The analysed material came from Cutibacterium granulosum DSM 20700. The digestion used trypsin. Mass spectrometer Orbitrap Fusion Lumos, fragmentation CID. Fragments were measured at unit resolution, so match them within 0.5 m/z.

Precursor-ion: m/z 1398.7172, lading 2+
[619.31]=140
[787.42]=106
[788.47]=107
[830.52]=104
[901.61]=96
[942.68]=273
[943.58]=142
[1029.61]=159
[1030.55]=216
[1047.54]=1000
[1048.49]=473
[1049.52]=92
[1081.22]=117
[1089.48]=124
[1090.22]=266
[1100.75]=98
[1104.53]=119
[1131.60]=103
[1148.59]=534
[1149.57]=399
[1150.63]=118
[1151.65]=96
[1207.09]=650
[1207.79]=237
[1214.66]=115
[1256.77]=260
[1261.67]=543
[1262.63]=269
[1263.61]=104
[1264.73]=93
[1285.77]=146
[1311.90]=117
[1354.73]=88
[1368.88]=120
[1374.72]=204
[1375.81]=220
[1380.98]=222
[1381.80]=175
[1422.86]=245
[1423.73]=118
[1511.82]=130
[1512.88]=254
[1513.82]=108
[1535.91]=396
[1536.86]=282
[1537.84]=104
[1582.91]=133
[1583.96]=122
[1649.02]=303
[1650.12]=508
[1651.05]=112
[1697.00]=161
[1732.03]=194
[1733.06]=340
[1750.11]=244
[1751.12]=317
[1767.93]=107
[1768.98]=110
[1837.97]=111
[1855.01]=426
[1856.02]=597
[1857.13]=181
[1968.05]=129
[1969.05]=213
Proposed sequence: GVEVPHPLISANAHIITPYHQTMDR
Posterior probability: 99%
Next best: none in contention
Elemental formula: C124H194N36O36S; Theoretical neutral mass: 2795.4177 Da; Mass error: +0.8 ppm; Share of listed intensity explained: 72%; Bond coverage: 13 of 24; Taxon: Cutibacterium granulosum; Neutral mass: 2795.420 Da; Stretches of unproven order: G1-V4, P5-H6, P7-L8, P18-Y19, H20-R25
Identified fragments:
mz,ion
787.42,y(6)
1047.54,y(8) +PY
1148.59,y(9) +T
1261.67,y(10) +I
1374.72,y(11) +I
1511.82,y(12) +H
1582.91,y(13) +A
1697.00,y(14) +N
1767.93,y(15) +A
1855.01,y(16) +S
1968.05,y(17) +I
1207.09,y(21)++
619.31,b(6)
942.68,b(9) +PLI
1029.61,b(10) +S
1100.75,b(11) +A
1214.66,b(12) +N
1285.77,b(13) +A
1422.86,b(14) +H
1535.91,b(15) +I
1649.02,b(16) +I
1750.11,b(17) +T
1030.55,y(8)-NH3
1131.60,y(9)-NH3
1837.97,y(16)-NH3
1732.03,b(17)-H2O
1733.06,b(17)-NH3
1311.90,b(24)++ or y(23)-H2O++
943.58,b(9) iso1
1048.49,y(8) iso1
1149.57,y(9) iso1
1262.63,y(10) iso1
1375.81,y(11) iso1
1423.73,b(14) iso1
1536.86,b(15) iso1
1583.96,y(13) iso1
1751.12,b(17) iso1
1768.98,y(15) iso1
1856.02,y(16) iso1